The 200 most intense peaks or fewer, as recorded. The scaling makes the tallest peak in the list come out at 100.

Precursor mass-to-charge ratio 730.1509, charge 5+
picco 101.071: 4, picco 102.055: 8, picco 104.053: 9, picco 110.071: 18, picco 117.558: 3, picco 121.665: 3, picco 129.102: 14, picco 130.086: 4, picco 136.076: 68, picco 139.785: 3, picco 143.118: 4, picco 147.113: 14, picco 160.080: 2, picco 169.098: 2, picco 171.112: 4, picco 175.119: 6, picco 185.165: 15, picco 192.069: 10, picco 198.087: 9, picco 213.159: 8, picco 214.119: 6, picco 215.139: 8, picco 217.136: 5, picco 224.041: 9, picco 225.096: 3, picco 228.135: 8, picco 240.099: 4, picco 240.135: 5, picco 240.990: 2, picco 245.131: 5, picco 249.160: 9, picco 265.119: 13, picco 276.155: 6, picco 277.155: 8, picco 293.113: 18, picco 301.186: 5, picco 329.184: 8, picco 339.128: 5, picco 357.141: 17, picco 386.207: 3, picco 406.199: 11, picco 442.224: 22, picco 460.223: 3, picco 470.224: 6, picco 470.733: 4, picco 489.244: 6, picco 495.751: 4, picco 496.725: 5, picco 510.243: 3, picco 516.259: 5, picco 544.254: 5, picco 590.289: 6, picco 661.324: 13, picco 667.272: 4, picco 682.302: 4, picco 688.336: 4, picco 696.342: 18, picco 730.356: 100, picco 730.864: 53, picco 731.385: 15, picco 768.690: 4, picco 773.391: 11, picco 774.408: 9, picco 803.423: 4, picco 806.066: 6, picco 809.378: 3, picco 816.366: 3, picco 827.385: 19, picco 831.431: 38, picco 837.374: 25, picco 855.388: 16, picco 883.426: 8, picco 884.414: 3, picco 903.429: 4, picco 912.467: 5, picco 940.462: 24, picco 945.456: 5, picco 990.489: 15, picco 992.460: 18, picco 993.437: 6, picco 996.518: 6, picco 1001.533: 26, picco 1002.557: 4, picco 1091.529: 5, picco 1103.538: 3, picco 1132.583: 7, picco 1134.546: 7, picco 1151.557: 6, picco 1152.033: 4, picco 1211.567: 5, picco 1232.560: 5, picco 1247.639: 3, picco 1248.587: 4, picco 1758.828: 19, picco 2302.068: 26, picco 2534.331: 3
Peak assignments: immonium Y (136.076); y20 (2302.068); y7-H2O (837.374); b8 (940.462); b7 (827.385); y15 (1758.828); b6 (696.342); y8 (992.460); immonium H (110.071); y7 (855.388); y1-H2O (129.102); y1 (147.113); int LYE (406.199); immonium M (104.053); a1 (102.055); y20 2+ (1151.557); y2 (276.155); y9 (1091.529); y8 2+ (496.725); a8 (912.467); b10 (1232.560); b8 2+ (470.733); y1-NH3 (130.086); immonium Q (101.071); b9 (1103.538); b7-H2O (809.378); y3-H2O (386.207); b4-H2O (510.243)
Peptide matches:
1) ENRQPAMLYELGYVSHPQEEAIVHSNSYQEK: 90%
Modifications: none | Precursor error: +0.6 ppm | Matched intensity: 36% | Bonds covered: 12 of 30 | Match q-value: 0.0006 | From protein: Putative N-acetylmuramoyl-L-alanine amidase YrvJ (yrvJ, O32041) | Taxon: Bacillus subtilis

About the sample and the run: The sample analysed here came from Bacillus subtilis subsp. subtilis str. 168. Conditions of this sample: strain: 168. Proteolysis was carried out with trypsin. Instrument = Q Exactive.